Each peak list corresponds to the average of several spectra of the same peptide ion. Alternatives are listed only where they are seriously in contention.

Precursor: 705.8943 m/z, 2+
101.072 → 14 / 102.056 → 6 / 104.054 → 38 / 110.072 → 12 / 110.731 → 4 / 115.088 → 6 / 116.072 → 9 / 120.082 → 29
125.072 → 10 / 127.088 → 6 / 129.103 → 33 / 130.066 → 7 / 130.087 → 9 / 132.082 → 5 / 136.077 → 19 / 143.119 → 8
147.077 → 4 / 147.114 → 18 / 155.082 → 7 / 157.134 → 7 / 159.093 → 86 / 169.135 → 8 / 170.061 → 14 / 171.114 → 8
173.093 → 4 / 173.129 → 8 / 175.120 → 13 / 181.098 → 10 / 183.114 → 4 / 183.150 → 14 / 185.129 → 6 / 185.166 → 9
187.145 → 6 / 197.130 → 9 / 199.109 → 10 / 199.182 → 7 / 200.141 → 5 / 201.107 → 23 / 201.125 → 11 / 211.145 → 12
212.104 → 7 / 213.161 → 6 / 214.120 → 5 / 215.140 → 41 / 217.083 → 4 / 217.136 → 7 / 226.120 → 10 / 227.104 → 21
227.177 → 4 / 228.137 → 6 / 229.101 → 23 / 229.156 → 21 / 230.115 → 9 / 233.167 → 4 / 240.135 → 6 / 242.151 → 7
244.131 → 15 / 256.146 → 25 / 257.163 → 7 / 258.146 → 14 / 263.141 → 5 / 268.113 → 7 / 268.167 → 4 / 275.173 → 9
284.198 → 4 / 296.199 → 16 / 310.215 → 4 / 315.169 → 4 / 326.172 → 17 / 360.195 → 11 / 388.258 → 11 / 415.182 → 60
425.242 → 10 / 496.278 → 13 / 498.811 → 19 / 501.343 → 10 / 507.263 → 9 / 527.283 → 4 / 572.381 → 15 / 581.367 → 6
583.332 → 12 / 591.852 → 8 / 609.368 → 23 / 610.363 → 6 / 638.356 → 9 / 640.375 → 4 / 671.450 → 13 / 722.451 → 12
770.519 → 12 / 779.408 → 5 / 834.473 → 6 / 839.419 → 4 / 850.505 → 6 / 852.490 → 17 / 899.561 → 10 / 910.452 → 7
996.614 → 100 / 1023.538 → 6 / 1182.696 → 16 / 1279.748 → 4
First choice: MPWPEVVALLQK - 99%
PTMs: none | Chemical formula: C67H107N15O16S | Species: Escherichia coli | Order taken from the database: none
Peak annotations: y9 = 996.61, W immonium = 159.09, b3 = 415.18, M immonium = 104.05, y1-H2O = 129.10, a2 = 201.11, PEVVAL internal = 609.37, b2 = 229.10, PE internal = 227.10, y9 2+ = 498.81, y1 = 147.11, PEV internal = 326.17, y10 = 1182.70, y5 = 572.38, Q immonium = 101.07, y2-NH3 = 258.15, y6 = 671.45, PEVVA internal = 496.28, y10-NH3 2+ = 583.33, y7 = 770.52, y3 = 388.26, PEVV internal = 425.24, y4 = 501.34, PE-CO internal = 199.11, y8 = 899.56, y1-NH3 = 130.09, y2 = 275.17, VA internal = 171.11, y10 2+ = 591.85, VA-CO internal = 143.12, b8 = 910.45, y2-H2O = 257.16, LL-CO internal = 199.18, LQ internal = 242.15, AL-CO internal = 157.13, E immonium = 102.06, AL internal = 185.13, PEVVAL internal isotope = 610.36, b9 = 1023.54, y11 = 1279.75, y11 2+ = 640.38, VAL internal = 284.20, b7 = 839.42, LL internal = 227.18

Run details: The sample material stems from Escherichia coli. The spectra were recorded with HCD fragmentation.